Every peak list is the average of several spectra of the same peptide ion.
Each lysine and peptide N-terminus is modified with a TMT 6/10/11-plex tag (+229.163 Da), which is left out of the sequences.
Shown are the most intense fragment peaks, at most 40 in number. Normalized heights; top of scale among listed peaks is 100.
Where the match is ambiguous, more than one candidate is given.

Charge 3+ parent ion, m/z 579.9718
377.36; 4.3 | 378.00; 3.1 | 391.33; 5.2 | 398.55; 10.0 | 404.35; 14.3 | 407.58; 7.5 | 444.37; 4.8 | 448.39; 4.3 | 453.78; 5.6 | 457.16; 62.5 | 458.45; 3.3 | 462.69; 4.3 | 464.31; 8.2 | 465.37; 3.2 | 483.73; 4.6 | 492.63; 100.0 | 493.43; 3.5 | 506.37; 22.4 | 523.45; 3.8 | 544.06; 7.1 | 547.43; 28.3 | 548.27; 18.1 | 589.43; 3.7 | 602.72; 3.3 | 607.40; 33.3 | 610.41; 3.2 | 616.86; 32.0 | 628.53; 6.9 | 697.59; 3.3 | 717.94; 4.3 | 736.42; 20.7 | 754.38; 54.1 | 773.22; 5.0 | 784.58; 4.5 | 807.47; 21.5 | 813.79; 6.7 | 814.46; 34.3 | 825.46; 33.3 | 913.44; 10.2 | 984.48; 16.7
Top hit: ITPSWVAFTDSER (0.99)
Modifications: only the fixed ones; Elemental formula: C76[13C]4H121N18[15N]O24; Residues the ladder does not order: I1-T2, P3-S4, E12-R13
Fragment assignments:
492.63 → b7^2
457.16 → b6^2
754.38 → y6
814.46 → b5
607.40 → y5
825.46 → y7
616.86 → b9^2
506.37 → y4
807.47 → y7-H2O
736.42 → y6-H2O
984.48 → b7
404.35 → y7-H2O^2
913.44 → b6
628.53 → b4
391.33 → y3
444.37 → b2
717.94 → b11^2
448.39 → b6-H2O^2
523.45 → b3-H2O
610.41 → b4-H2O
378.00 → y6^2

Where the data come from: The specimen is from Zea mays. Fragmentation method: CID. The fragment scans are low resolution (about ±0.5 m/z).